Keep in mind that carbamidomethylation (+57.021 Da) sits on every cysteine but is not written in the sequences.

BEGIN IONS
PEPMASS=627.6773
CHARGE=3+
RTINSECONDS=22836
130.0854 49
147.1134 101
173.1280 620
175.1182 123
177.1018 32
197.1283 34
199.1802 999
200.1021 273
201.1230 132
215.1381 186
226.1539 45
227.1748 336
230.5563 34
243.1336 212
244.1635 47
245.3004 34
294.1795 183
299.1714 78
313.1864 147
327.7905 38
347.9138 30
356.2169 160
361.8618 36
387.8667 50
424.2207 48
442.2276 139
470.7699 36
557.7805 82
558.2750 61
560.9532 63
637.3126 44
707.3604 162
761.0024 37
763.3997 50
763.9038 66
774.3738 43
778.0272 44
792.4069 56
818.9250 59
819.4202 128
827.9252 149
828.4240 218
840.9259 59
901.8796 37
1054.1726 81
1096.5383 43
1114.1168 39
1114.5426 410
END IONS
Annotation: [(147.1134, "y1 +K"), (294.1795, "y2 +F"), (637.3126, "y5 +VDE"), (774.3738, "y6 +H"), (1114.5426, "y9 +PKD"), (557.7805, "y9++"), (763.3997, "y13++"), (827.9252, "y14++ +E"), (227.1748, "b2 +LL"), (356.2169, "b3 +E"), (130.0854, "y1-NH3"), (1096.5383, "y9-H2O"), (818.9250, "y14-H2O++"), (819.4202, "y14-NH3++"), (199.1802, "a2"), (197.1283, "int VP"), (200.1021, "int AQ"), (215.1381, "int LE-CO"), (226.1539, "int PK"), (243.1336, "int LE"), (299.1714, "int AQV"), (313.1864, "int IAQ"), (442.2276, "int EIAQ"), (763.9038, "y13++ isotope"), (828.4240, "y14++ isotope")]
Possible identities:
- LLEIAQVPKDHVDEFK 90%
PTMs: none
Intensity explained: 69%
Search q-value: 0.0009
Protein match: UTP--glucose-1-phosphate uridylyltransferase (TRIADDRAFT_32175, B3SAK4)
Location: 290-305
Precursor neutral mass: 1880.010 Da
Order not fixed by the main ion series: I4-V7, P8-D10, V12-E14

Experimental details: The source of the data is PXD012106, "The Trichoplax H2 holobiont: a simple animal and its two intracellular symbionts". Sample source (organism): Trichoplax sp. H2. The sample: material: whole animals. Cleaved with trypsin. MS/MS on Q Exactive, fragmentation by HCD.